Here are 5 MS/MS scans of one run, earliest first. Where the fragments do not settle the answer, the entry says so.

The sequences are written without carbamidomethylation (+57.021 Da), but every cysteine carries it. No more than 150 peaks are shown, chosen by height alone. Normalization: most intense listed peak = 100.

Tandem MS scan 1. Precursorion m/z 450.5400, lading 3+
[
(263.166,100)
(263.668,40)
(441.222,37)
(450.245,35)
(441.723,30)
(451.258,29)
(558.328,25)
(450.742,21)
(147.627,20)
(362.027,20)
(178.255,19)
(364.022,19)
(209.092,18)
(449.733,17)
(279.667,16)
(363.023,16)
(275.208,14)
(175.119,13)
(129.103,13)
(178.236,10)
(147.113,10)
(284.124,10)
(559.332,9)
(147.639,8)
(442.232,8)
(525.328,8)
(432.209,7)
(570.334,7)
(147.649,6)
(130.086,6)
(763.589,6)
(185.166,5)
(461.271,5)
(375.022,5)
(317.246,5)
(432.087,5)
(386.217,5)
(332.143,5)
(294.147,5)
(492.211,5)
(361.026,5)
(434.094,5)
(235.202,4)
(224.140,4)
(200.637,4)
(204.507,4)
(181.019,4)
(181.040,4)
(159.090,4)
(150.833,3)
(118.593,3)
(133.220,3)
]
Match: no confident match

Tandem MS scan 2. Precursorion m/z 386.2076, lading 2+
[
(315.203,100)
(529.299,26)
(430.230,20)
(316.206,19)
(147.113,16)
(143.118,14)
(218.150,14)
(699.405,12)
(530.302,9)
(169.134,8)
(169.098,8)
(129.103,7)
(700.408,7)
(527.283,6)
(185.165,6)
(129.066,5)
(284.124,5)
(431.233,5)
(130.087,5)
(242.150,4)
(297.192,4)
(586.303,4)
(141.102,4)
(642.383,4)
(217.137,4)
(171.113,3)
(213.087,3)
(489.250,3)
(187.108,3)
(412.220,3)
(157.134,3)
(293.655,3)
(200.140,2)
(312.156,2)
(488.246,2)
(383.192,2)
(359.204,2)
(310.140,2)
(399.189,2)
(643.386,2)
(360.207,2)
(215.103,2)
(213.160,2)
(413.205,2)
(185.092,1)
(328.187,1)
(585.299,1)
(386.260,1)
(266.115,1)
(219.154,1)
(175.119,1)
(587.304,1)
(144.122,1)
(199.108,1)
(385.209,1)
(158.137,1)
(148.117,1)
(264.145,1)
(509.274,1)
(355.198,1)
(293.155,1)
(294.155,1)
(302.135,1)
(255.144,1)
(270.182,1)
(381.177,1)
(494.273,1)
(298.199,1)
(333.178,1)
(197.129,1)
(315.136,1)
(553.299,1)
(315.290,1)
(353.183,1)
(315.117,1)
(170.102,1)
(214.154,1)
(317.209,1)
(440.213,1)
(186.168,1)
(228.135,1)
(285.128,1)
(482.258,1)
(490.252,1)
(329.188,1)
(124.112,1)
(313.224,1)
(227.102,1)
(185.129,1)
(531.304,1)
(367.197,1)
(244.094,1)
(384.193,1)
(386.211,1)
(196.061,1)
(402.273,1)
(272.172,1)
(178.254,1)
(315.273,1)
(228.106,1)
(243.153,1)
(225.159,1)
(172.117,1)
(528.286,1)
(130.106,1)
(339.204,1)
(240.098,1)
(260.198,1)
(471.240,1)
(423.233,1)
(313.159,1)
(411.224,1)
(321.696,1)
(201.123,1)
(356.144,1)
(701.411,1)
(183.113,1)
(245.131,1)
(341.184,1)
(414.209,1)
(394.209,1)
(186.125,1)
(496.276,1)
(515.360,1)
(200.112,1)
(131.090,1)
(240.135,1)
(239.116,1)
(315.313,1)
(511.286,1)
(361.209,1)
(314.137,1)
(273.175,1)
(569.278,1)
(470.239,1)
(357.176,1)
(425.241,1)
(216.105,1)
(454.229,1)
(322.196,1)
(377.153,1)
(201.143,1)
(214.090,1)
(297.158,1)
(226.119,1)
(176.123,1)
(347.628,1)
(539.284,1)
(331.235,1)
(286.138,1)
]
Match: LMPPDAK [likely]
What each peak is:
mz,ion
430.230,y4
147.113,y1
218.150,y2
129.103,y1-H2O
527.283,y5
284.124,int PDA
431.233,y4 M+1
130.087,y1-NH3
217.137,a2
412.220,y4-H2O
200.140,y2-H2O
310.140,int PPD
413.205,y4-NH3
219.154,y2 M+1
148.117,y1 M+1
264.145,y5(2+)
509.274,y5-H2O
255.144,y5-H2O(2+)
381.177,int PPDA
333.178,y3
285.128,int PDA M+1
528.286,y5 M+1
130.106,y1-H2O M+1
201.123,y2-NH3
245.131,b2
414.209,y4-NH3 M+1
131.090,y1-NH3 M+1
201.143,y2-H2O M+1
Probably co-isolated: AGIVDPAK, 2+, precursor 385.72. Ions: b2 129.066, b3 242.150, y3 315.203, y5 529.299, b6 553.299, y6 642.383, y7 699.405

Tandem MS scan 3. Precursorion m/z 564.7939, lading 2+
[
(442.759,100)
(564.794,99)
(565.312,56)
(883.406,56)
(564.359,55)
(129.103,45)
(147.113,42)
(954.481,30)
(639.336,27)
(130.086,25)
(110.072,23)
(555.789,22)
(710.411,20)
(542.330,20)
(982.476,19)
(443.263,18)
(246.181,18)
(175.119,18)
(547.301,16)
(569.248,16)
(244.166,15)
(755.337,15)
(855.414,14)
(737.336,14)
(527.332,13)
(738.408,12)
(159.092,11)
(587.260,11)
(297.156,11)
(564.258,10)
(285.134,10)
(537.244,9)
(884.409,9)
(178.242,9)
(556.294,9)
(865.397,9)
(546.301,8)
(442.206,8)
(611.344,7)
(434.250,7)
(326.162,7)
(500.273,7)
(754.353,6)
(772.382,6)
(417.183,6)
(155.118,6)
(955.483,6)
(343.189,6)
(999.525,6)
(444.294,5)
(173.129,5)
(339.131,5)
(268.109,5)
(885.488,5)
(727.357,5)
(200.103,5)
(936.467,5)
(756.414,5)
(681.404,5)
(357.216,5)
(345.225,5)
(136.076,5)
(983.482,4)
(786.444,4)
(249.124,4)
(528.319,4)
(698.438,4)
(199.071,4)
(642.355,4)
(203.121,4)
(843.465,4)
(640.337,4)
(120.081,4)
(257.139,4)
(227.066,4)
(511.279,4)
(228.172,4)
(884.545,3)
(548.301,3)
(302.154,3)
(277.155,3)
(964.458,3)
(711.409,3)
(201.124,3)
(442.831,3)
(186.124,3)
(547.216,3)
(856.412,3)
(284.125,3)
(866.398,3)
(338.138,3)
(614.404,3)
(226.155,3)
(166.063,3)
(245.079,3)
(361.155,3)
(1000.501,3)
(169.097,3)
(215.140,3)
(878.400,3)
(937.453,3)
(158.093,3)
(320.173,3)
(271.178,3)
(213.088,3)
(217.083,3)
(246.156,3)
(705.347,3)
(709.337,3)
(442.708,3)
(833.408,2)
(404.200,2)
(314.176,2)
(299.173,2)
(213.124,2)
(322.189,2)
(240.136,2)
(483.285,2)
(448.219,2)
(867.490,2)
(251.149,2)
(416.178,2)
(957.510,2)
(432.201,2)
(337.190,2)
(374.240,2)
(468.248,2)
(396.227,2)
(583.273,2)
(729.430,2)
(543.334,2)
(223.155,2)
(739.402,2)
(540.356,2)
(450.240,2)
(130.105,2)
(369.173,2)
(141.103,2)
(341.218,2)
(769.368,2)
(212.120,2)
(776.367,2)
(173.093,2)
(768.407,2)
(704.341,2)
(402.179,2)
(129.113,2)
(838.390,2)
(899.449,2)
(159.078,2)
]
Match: EDWRPAQVK [very likely]
What each peak is:
mz,ion
442.759,y7(2+)
564.794,precursor(2+)
883.406,b7
129.103,y1-H2O
147.113,y1
954.481,a8
130.086,y1-NH3
555.789,precursor-H2O(2+)
542.330,y5
982.476,b8
443.263,y7(2+) M+1
246.181,y2
569.248,b4-H2O
855.414,a7
737.336,b6-H2O
159.092,imm. W
587.260,b4
297.156,int PAQ
884.409,b7 M+1
556.294,precursor-H2O(2+) M+1
865.397,b7-H2O
442.206,b7(2+)
434.250,y7-NH3(2+)
500.273,y8(2+)
955.483,a8 M+1
343.189,int WR
200.103,int AQ
681.404,y6-NH3
357.216,y3-NH3
983.482,b8 M+1
698.438,y6
227.066,b2-H2O
511.279,int WRPA
228.172,y2-H2O
964.458,b8-H2O
856.412,a7 M+1
866.398,b7-H2O M+1
245.079,b2
169.097,int PA
217.083,a2
442.708,b7(2+) M+1
299.173,int AQV
867.490,y7-NH3
374.240,y3
396.227,int PAQV
543.334,y5 M+1
130.105,y1-H2O M+1
369.173,b6-H2O(2+)
141.103,int PA-CO
129.113,imm. R
Probably co-isolated: GNNGGDGLVVAR, 2+, precursor 564.79. Ions: y1 175.119, y2 246.156, y3 345.225, y4 444.294, y6 614.404, y7 729.430, y8 786.444, y9 843.465, y10 957.510

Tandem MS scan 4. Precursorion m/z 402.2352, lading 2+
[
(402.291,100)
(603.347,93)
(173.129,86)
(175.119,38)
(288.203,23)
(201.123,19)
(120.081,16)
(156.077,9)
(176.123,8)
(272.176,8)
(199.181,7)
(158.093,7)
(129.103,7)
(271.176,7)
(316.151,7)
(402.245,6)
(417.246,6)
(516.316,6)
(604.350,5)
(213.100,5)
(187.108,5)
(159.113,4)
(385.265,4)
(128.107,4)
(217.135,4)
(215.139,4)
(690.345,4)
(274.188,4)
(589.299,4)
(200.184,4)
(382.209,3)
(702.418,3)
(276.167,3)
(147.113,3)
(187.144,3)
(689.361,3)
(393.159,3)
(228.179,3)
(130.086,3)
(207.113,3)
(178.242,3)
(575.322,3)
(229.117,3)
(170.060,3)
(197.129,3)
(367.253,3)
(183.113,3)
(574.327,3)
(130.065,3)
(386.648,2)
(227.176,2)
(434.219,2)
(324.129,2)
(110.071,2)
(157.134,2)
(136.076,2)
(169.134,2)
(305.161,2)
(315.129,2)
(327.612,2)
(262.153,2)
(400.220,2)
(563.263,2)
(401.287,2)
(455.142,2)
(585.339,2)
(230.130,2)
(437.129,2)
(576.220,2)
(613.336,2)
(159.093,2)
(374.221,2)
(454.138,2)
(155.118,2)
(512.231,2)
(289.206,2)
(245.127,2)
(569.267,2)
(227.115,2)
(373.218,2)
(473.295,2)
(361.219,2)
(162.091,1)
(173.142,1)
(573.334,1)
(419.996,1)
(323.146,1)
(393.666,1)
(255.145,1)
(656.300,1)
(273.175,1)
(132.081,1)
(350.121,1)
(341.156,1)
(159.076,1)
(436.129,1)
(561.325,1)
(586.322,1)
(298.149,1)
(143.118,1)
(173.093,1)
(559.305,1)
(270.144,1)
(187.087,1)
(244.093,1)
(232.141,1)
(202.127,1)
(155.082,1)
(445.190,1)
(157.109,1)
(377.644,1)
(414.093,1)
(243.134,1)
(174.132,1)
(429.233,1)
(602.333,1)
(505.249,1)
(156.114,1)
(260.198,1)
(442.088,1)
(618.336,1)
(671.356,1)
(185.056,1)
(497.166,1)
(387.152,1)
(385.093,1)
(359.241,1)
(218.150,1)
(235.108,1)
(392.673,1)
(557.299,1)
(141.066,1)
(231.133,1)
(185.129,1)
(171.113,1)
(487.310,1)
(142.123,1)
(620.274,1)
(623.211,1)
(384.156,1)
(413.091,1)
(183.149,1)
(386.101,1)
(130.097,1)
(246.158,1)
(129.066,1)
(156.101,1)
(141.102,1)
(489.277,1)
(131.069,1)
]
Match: TVSVEIR [very likely]
What each peak is:
mz,ion
603.347,y5
173.129,a2
175.119,y1
288.203,y2
201.123,b2
176.123,y1 M+1
158.093,y1-NH3
271.176,y2-NH3
316.151,int SVE
417.246,y3
516.316,y4
604.350,y5 M+1
187.108,int VS
159.113,int VS-CO
215.139,int EI-CO
702.418,y6
229.117,int VE
183.113,b2-H2O
400.220,y3-NH3
585.339,y5-H2O
289.206,y2 M+1
586.322,y5-NH3
270.144,b3-H2O
202.127,b2 M+1
157.109,y1-H2O
243.134,int EI
174.132,a2 M+1
429.233,int SVEI

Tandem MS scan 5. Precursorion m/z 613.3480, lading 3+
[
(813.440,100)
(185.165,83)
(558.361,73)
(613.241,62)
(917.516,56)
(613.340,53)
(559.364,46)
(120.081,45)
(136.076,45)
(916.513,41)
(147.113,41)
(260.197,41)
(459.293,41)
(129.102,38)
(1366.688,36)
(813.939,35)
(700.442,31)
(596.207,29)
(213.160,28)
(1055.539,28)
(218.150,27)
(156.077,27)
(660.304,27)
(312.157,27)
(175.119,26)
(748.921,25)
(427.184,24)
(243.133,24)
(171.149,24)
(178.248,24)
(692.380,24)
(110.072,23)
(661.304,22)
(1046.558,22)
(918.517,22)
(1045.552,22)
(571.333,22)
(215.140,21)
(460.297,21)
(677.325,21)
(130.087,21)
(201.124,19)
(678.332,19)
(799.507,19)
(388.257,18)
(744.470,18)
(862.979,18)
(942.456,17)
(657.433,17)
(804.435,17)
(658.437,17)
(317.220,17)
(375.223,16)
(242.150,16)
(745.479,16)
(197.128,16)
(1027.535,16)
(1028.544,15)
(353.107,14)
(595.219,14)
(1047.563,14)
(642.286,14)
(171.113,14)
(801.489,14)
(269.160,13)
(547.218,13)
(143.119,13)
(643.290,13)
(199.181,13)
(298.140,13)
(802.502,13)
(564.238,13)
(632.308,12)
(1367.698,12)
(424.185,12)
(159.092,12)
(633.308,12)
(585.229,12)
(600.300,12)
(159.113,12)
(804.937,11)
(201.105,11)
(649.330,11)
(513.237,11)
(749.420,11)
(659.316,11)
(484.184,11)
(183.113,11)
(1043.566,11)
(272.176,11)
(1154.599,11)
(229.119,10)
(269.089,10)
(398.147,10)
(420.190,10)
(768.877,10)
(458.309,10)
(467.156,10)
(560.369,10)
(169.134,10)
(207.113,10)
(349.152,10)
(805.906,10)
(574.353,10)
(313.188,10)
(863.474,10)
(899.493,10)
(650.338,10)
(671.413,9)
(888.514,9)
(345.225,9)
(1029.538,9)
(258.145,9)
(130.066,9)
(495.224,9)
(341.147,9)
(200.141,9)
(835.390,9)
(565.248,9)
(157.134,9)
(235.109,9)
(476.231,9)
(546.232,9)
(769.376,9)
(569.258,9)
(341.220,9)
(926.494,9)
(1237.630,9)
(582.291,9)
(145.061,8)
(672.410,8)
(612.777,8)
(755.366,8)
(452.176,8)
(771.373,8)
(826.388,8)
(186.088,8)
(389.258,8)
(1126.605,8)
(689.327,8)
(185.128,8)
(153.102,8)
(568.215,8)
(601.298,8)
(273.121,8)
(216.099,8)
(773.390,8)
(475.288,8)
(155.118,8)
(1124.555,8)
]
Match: LVELLDRGEELPVDLK [very likely]
What each peak is:
mz,ion
813.440,y14(2+)
185.165,a2
147.113,y1
260.197,y2
129.102,y1-H2O
813.939,y14(2+) M+1
213.160,b2
312.157,int PVD
748.921,y13(2+)
692.380,y12(2+)
130.087,y1-NH3
862.979,y15(2+)
804.435,y14-H2O(2+)
375.223,y3
804.937,y14-H2O(2+) M+1
749.420,y13(2+) M+1
1154.599,b10
863.474,y15(2+) M+1
1126.605,a10

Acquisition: In terms of species, the sample is from Moorella thermoacetica ATCC 39073. Sample conditions: strain: ATCC 39073. Digest: trypsin. The spectra come from Orbitrap Fusion Lumos, and fragmentation was by HCD.